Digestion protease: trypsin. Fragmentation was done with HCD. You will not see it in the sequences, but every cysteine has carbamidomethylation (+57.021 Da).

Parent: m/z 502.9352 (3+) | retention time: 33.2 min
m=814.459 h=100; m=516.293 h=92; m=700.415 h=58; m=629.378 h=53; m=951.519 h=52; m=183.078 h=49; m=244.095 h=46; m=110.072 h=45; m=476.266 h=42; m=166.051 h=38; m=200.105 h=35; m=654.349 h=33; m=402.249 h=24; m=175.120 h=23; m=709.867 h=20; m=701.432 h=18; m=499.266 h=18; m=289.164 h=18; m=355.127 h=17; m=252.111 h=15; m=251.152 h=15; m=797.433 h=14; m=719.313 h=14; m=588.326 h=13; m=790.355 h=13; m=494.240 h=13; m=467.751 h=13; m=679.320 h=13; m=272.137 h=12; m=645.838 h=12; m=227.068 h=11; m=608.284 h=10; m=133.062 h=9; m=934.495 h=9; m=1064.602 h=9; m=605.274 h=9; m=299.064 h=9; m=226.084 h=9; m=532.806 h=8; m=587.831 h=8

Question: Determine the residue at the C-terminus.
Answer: Arginine (R).

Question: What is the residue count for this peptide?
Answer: Peptide length = 13 residues.

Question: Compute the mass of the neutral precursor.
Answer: 1505.784 Da [(m/z − 1.00728) × 3].

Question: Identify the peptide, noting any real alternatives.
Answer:
* AQDQLHNALNLNR: 99%

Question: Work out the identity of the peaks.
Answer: 175.120 is y1 +R, 289.164 is y2 +N, 402.249 is y3 +L, 516.293 is y4 +N, 629.378 is y5 +L, 700.415 is y6 +A, 814.459 is y7 +N, 951.519 is y8 +H, 476.266 is y8^2+, 1064.602 is y9 +L, 532.806 is y9^2+, 654.349 is y11^2+ +DQ, 200.105 is b2 +AQ, 272.137 is y2-NH3, 499.266 is y4-NH3, 797.433 is y7-NH3, 934.495 is y8-NH3, 467.751 is y8-NH3^2+, 588.326 is y10-NH3^2+, 645.838 is y11-NH3^2+, 709.867 is y12-NH3^2+, 183.078 is b2-NH3, 790.355 is b7-NH3, 244.095 is internal QD, 251.152 is internal LH, 252.111 is internal HN, 494.240 is internal DQLH, 110.072 is imm(H)

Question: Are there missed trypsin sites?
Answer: There are none.

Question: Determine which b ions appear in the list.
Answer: b2.